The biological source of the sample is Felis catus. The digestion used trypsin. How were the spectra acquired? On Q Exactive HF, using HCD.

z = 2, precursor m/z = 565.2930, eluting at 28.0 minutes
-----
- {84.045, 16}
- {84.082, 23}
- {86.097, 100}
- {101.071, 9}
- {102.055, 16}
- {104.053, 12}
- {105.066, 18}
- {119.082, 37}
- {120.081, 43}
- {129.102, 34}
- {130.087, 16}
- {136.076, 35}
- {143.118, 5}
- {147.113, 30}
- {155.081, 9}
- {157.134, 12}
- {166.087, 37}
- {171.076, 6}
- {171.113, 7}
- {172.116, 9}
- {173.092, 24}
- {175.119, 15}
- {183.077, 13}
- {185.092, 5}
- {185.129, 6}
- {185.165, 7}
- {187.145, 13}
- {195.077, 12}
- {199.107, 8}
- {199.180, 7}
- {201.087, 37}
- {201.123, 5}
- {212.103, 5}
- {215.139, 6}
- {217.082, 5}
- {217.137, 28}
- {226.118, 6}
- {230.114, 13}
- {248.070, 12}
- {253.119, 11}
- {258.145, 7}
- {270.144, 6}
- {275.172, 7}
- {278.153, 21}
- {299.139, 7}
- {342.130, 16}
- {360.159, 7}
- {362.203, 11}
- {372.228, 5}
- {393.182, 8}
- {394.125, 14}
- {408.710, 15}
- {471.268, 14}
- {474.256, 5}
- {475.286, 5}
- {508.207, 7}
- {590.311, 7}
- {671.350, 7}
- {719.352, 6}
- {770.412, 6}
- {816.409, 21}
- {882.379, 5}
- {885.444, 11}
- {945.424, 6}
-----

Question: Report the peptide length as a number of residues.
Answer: Number of residues: 10.

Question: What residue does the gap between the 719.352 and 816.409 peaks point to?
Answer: The spacing of 97.057 matches proline (P), whose residue mass is 97.053.

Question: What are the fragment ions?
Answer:
147.113 y1+ +K
275.172 y2+ +Q
362.203 y3+ +S
475.286 y4+ +L
590.311 y5+ +D
719.352 y6+ +E
816.409 y7+ +P
408.710 y7++
201.087 b2+ +EA
129.102 y1-H2O+
130.087 y1-NH3+
258.145 y2-NH3+
183.077 b2-H2O+
102.055 a1+
173.092 a2+
342.130 int. PED
84.045 Imm-E-H2O
84.082 Imm-K-NH3
86.097 Imm-L/I
101.071 Imm-Q

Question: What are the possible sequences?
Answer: EAIPEDLSQK
ID confidence: 99%

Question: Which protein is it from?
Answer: Holocarboxylase synthetase (HLCS, A0ABI7YKU4), residues 507 to 516.

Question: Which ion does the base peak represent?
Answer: Peak m/z 86.097 -> Imm-L/I: the immonium ion of leucine or isoleucine.

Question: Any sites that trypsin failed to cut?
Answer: No, none.

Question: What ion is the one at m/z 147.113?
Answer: Assignment for m/z 147.113: y1+, i.e. the last residue (K), charge 1+.